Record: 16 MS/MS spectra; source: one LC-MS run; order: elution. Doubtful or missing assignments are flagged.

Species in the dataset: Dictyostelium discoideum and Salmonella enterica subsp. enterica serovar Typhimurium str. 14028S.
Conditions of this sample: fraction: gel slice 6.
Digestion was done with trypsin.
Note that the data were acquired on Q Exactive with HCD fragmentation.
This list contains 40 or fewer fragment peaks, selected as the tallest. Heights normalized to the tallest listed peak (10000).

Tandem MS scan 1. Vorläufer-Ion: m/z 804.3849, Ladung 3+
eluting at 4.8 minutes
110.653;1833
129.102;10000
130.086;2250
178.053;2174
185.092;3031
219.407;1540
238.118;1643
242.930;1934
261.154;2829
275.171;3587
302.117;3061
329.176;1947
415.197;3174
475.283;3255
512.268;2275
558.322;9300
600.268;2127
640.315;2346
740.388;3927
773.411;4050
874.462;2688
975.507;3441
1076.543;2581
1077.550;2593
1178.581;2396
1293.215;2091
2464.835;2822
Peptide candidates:
1. AKEEQNNDTTTTTTTNTPTVNK as its M+2 isotope	90%
Source protein: Coiled-coil domain-containing protein 86 (DDB_G0268762, Q55ET2) | Stretches of unproven order: A1-E3, E4-T12, N16-T17, P18-V20, N21-K22
Annotation:
- 129.102: y1-H2O
- 130.086: y1-NH3
- 261.154: y2
- 329.176: b3
- 558.322: y5
- 773.411: y7
- 874.462: y8
- 975.507: y9
- 1076.543: y10
- 1077.550: y10 iso1

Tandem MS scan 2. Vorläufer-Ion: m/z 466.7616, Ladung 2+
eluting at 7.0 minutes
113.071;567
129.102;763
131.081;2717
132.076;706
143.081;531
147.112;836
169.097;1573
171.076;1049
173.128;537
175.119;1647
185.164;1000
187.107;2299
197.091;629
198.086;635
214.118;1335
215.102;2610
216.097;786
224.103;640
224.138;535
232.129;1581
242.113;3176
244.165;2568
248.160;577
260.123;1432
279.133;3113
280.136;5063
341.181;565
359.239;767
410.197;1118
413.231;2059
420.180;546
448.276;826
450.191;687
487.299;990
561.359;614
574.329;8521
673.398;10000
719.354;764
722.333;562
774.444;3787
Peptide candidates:
1. NQQISLTK as its M+1 isotope	35%
2. N[Deamidated]QQISLTK	10%
3. NQ[Deamidated]QISLTK	5%
4. TGTITLGNR	5%
Annotation, taking the likeliest candidate:
- 129.102: y1-H2O
- 147.112: y1
- 248.160: y2
- 448.276: y4
- 561.359: y5

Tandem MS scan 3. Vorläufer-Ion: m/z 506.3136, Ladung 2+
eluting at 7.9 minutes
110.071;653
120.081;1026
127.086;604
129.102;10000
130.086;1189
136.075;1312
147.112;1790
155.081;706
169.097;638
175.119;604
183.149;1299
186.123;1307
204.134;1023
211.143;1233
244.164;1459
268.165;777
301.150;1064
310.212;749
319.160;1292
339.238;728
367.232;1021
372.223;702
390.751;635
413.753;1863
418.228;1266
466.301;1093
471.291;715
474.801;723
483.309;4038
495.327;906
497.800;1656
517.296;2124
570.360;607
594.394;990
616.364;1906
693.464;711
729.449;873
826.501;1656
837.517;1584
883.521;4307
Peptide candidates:
1. KGPLVVVS[Formyl]GK	90%
Source protein: Large ribosomal subunit protein uL4 (rpl4, Q54Z69) | Stretches of unproven order: none
Annotation:
- 127.086: int(GP-CO)
- 129.102: y1-H2O
- 130.086: y1-NH3
- 147.112: y1
- 155.081: int(GP)
- 169.097: b2-NH3
- 183.149: int(PL-CO)
- 186.123: b2
- 204.134: y2
- 211.143: int(PL)
- 268.165: int(GPL)
- 301.150: y3-H2O
- 310.212: int(PLV)
- 319.160: y3
- 367.232: int(GPLV)
- 413.753: y8++
- 418.228: y4
- 495.327: b5
- 497.800: prec-NH3++
- 517.296: y5
- 594.394: b6
- 616.364: y6
- 693.464: b7
- 729.449: y7
- 826.501: y8
- 883.521: y9

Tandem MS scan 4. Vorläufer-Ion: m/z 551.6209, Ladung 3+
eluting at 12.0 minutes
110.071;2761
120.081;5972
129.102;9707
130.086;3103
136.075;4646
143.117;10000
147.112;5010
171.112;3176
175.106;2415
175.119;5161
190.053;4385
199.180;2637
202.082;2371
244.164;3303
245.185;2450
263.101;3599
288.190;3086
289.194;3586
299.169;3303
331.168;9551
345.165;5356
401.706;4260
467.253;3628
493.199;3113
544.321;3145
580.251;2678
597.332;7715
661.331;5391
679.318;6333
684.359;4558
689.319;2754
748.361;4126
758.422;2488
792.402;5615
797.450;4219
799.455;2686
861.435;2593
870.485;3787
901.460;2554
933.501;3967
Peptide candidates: no reliable match

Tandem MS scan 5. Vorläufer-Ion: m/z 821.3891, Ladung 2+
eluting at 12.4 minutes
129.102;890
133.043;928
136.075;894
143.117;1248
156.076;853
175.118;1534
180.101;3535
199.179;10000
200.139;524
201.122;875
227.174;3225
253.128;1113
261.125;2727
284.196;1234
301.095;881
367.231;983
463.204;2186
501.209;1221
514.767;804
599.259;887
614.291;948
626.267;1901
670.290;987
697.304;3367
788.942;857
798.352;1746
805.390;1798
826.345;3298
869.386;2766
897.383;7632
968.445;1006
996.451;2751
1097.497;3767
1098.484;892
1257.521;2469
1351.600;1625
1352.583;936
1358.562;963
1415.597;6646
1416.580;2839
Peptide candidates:
1. IIGTC[Carbamidomethyl]T[Formyl]VAQAYGGM[Oxidation]R	40%
Annotation:
- 133.043: imm. C(cam)
- 136.075: imm. Y
- 175.118: y1
- 199.179: a2
- 227.174: b2
- 284.196: b3
- 367.231: b4-H2O
- 599.259: y5
- 670.290: y6
- 798.352: y7
- 805.390: y8-CH4SO
- 869.386: y8
- 968.445: y9
- 1097.497: y10
- 1257.521: y11
- 1351.600: y13-CH4SO
- 1358.562: y12
- 1415.597: y13

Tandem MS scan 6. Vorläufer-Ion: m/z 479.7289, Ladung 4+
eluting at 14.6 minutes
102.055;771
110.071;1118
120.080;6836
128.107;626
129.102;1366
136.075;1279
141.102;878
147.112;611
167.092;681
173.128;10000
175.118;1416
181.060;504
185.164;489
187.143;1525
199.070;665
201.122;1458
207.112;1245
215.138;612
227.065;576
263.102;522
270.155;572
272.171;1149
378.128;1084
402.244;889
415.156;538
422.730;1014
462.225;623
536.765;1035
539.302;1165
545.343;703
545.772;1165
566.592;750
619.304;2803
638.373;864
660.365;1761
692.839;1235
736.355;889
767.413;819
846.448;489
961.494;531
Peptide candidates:
1. SLEDSFFEH[Carbamidomethyl]EVHLNR	65%
2. SLEDSFFE[Carbamidomethyl]HEVHLNR	5%
Annotation, taking the likeliest candidate:
- 102.055: imm. E
- 110.071: imm. H
- 120.080: imm. F
- 173.128: a2
- 175.118: y1
- 201.122: b2
- 270.155: y4++
- 402.244: y3
- 462.225: y10+++
- 536.765: y8-H2O++
- 539.302: y4
- 545.772: y8++
- 619.304: y9++
- 638.373: y5
- 692.839: y10++
- 736.355: y11++
- 767.413: y6
- 961.494: y7

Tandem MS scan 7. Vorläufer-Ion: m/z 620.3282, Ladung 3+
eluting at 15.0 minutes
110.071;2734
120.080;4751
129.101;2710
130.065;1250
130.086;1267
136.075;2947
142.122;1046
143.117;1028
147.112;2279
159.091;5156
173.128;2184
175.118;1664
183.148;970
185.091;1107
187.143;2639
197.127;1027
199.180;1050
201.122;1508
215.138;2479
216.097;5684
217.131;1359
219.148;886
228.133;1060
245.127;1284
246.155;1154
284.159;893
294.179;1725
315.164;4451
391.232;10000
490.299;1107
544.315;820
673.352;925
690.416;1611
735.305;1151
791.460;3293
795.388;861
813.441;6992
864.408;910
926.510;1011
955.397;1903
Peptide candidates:
1. LTTVHQ[Deamidated]NC[Carbamidomethyl]ITSIVPFK	50%
2. LTTVHQN[Deamidated]C[Carbamidomethyl]ITSIVPFK	45%
Source protein: Actin-related protein 2/3 complex subunit 1 (arcA, O96622)
Annotation, taking the likeliest candidate:
- 110.071: imm. H
- 120.080: imm. F
- 129.101: y1-H2O
- 130.086: y1-NH3
- 147.112: y1
- 173.128: int(TV-CO)
- 187.143: a2
- 197.127: b2-H2O
- 201.122: int(TV)
- 215.138: b2
- 217.131: int(PF-CO)
- 245.127: int(PF)
- 294.179: y2
- 391.232: y3
- 490.299: y4
- 690.416: y6
- 791.460: y7
- 795.388: b7

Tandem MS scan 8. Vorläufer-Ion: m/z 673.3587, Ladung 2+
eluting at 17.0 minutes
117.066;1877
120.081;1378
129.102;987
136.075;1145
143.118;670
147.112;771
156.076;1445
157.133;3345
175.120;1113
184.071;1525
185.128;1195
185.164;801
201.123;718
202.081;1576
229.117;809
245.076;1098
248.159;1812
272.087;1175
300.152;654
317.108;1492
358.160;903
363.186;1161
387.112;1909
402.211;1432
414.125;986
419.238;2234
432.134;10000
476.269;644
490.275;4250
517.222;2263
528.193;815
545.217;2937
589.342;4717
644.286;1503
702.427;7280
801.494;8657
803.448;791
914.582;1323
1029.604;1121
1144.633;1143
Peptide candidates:
1. [Carbamidomethyl]-SGDDIVIVAPFR	70%
Annotation:
- 117.066: a1
- 120.081: imm. F
- 175.120: y1
- 184.071: b2-H2O
- 201.123: int(DI-CO)
- 202.081: b2
- 229.117: int(DI)
- 317.108: b3
- 402.211: y3-NH3
- 414.125: b4-H2O
- 419.238: y3
- 432.134: b4
- 490.275: y4
- 517.222: a5
- 545.217: b5
- 589.342: y5
- 644.286: b6
- 702.427: y6
- 801.494: y7
- 914.582: y8
- 1029.604: y9
- 1144.633: y10

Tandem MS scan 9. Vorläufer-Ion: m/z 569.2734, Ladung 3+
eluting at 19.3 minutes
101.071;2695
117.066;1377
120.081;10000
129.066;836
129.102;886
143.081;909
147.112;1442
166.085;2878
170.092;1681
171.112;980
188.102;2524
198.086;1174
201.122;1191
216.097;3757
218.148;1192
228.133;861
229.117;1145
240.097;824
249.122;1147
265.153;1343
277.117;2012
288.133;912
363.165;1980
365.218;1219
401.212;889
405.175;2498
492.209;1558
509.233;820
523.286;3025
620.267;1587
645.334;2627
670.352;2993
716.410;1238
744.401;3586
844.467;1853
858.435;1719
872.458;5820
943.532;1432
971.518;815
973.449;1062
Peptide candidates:
1. [Carbamidomethyl]-SAFEQLDSTFGTFAK	75%
Annotation:
- 101.071: imm. Q
- 117.066: a1
- 120.081: imm. F
- 129.102: y1-H2O
- 147.112: y1
- 188.102: a2
- 198.086: b2-H2O
- 201.122: y2-NH3
- 216.097: b2
- 218.148: y2
- 229.117: int(LD)
- 249.122: int(TF)
- 277.117: int(FE)
- 363.165: b3
- 365.218: y3
- 405.175: int(FEQ)
- 492.209: b4
- 523.286: y5
- 620.267: b5
- 670.352: y6
- 858.435: y8
- 973.449: y9

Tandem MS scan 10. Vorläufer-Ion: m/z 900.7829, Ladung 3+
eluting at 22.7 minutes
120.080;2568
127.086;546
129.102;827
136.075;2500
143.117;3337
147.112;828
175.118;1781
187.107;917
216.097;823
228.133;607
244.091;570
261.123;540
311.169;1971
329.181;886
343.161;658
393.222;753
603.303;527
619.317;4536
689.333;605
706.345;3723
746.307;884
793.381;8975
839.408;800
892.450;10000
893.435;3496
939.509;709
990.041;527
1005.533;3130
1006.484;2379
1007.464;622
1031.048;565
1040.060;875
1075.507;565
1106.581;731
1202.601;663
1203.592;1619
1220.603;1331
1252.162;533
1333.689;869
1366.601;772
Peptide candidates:
1. DKC[Carbamidomethyl]DNLFISSSVLNTLVSSPEFAR as its M+1 isotope	99%
Source protein: AMP-dependent synthetase/ligase domain-containing protein (DDB_G0284963, Q54NV9) | Stretches of unproven order: D1-L6, F7-V12, P20-E21, F22-A23
Annotation:
- 120.080: imm. F
- 175.118: y1
- 187.107: int(SV)
- 216.097: int(NT)
- 228.133: int(NL)
- 311.169: int(LNT-H2O)
- 329.181: int(LNT)
- 343.161: int(DNL)
- 393.222: y3
- 619.317: y5
- 706.345: y6
- 746.307: b6
- 793.381: y7
- 892.450: y8
- 1005.533: y9
- 1106.581: y10
- 1202.601: y11-H2O
- 1203.592: y11-NH3
- 1220.603: y11
- 1333.689: y12

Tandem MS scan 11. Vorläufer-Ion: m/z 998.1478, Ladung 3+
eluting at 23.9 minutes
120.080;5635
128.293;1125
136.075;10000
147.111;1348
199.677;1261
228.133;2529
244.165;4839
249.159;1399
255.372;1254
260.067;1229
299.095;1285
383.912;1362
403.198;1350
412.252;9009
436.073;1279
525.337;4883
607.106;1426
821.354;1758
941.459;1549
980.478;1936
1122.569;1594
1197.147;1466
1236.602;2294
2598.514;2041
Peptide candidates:
1. EGNEM[Oxidation]TIQNFYINAINGYVYDLPAPK as its M+2 isotope	60%
Annotation:
- 120.080: imm. F
- 136.075: imm. Y
- 147.111: y1
- 228.133: int(IN)
- 244.165: y2
- 412.252: y4
- 525.337: y5
- 1122.569: y10
- 1236.602: y11

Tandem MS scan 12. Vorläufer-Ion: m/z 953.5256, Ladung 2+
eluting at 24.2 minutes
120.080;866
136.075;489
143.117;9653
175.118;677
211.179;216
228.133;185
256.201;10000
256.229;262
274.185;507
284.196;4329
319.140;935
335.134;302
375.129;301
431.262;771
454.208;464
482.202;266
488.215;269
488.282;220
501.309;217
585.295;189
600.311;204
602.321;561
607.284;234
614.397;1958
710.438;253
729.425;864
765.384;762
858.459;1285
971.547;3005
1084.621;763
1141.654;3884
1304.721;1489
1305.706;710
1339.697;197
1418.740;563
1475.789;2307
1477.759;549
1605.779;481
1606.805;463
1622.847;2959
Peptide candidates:
1. [Carbamidomethyl]-ILFGNYGIIEDLNIVR	60%
Annotation:
- 120.080: imm. F
- 136.075: imm. Y
- 143.117: a1
- 175.118: y1
- 228.133: int(LN)
- 256.201: a2
- 274.185: y2
- 284.196: b2
- 319.140: int(FGN)
- 335.134: int(GNY)
- 431.262: b3
- 482.202: int(FGNY)
- 488.282: b4
- 501.309: y4
- 585.295: b5-NH3
- 602.321: b5
- 614.397: y5
- 729.425: y6
- 765.384: b6
- 858.459: y7
- 971.547: y8
- 1084.621: y9
- 1141.654: y10
- 1304.721: y11
- 1418.740: y12
- 1475.789: y13
- 1622.847: y14

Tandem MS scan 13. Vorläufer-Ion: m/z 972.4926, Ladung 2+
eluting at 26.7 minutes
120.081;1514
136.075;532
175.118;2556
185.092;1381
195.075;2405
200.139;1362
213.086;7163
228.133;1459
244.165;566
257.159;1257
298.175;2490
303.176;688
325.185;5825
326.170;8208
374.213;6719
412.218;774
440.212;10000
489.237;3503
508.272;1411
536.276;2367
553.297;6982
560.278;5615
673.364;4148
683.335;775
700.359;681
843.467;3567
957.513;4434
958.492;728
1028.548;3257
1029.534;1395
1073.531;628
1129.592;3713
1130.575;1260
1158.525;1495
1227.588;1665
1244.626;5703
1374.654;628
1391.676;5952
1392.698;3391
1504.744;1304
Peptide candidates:
1. [Formyl]-SPLNLFDTANGLIADAQR	75%
2. S[Formyl]PLNLFDTANGLIADAQR	15%
Source protein: Major vault protein beta (mvpB, P54659)
Annotation, taking the likeliest candidate:
- 120.081: imm. F
- 175.118: y1
- 185.092: a2
- 195.075: b2-H2O
- 200.139: int(LN-CO)
- 213.086: b2
- 228.133: int(LN)
- 298.175: a3
- 303.176: y2
- 325.185: int(PLN)
- 326.170: b3
- 374.213: y3
- 412.218: a4
- 440.212: b4
- 489.237: y4
- 536.276: b5-NH3
- 553.297: b5
- 560.278: y5
- 673.364: y6
- 683.335: b6-NH3
- 700.359: b6
- 843.467: y8
- 957.513: y9
- 1028.548: y10
- 1129.592: y11
- 1158.525: b11
- 1227.588: y12-NH3
- 1244.626: y12
- 1374.654: y13-NH3
- 1391.676: y13

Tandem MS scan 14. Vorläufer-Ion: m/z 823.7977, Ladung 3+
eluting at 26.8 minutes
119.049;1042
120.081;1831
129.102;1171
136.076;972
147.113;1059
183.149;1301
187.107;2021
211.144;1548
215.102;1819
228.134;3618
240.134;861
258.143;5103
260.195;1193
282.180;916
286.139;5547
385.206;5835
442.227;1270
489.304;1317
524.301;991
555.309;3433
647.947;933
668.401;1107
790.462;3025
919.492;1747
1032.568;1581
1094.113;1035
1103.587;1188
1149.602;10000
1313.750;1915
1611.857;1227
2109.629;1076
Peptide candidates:
1. DVVQLIGTTVEPLALESITTQLK as its M+1 isotope	90%
Source protein: TROVE domain-containing protein (DDB_G0281913, Q54T94) | Stretches of unproven order: D1-V2, V3-Q4, G7-E11, P12-A14, S17-T19, T20-Q21
Annotation:
- 129.102: y1-H2O
- 147.113: y1
- 187.107: a2
- 215.102: b2
- 260.195: y2
- 282.180: int(PLA)
- 442.227: b4
- 489.304: y4
- 524.301: int(PLALE)
- 555.309: b5
- 668.401: b6
- 790.462: y7
- 919.492: y8
- 1032.568: y9
- 1313.750: y12

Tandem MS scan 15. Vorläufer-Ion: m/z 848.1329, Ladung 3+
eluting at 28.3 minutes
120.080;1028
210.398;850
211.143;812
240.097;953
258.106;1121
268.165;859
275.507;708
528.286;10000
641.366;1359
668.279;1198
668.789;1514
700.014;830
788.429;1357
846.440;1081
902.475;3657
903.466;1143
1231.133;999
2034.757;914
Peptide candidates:
1. LLSQEFQPLVEQLINFLPQQR as its M+2 isotope	80%
2. LLSQEFQPLVEQ[Deamidated]LINFLPQQR as its M+1 isotope	5%
Source protein: Probable ATP-dependent RNA helicase ddx6 (ddx6, Q54E49)
Annotation, taking the likeliest candidate:
- 120.080: imm. F
- 211.143: int(PL)
- 240.097: int(QE-H2O)
- 258.106: int(QE)
- 528.286: y4
- 641.366: y5
- 788.429: y6
- 846.440: b7
- 902.475: y7

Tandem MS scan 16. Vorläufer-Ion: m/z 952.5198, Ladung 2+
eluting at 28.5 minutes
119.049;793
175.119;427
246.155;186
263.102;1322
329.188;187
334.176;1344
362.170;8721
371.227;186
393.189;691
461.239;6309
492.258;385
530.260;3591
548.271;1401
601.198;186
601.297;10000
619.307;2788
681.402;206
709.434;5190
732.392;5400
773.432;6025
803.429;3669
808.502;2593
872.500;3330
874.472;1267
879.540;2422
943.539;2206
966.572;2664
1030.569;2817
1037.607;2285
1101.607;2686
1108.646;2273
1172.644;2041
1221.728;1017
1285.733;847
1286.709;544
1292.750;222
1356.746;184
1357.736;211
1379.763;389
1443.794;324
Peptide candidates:
1. [Formyl]-YAVVSALAASAVPALVM[Oxidation]AR	90%
Source protein: Large ribosomal subunit protein uL4 (rpl4, Q54Z69) | Stretches of unproven order: Y1-A2, P13-L15
Annotation:
- 175.119: y1
- 246.155: y2
- 263.102: b2
- 334.176: a3
- 362.170: b3
- 371.227: int(VSAL)
- 393.189: y3
- 461.239: b4
- 492.258: y4
- 530.260: b5-H2O
- 548.271: b5
- 601.297: b6-H2O
- 619.307: b6
- 709.434: y7-CH4SO
- 732.392: b7
- 773.432: y7
- 803.429: b8
- 808.502: y8-CH4SO
- 872.500: y8
- 874.472: b9
- 879.540: y9-CH4SO
- 943.539: y9
- 966.572: y10-CH4SO
- 1030.569: y10
- 1037.607: y11-CH4SO
- 1101.607: y11
- 1108.646: y12-CH4SO
- 1172.644: y12
- 1221.728: y13-CH4SO
- 1285.733: y13
- 1443.794: y15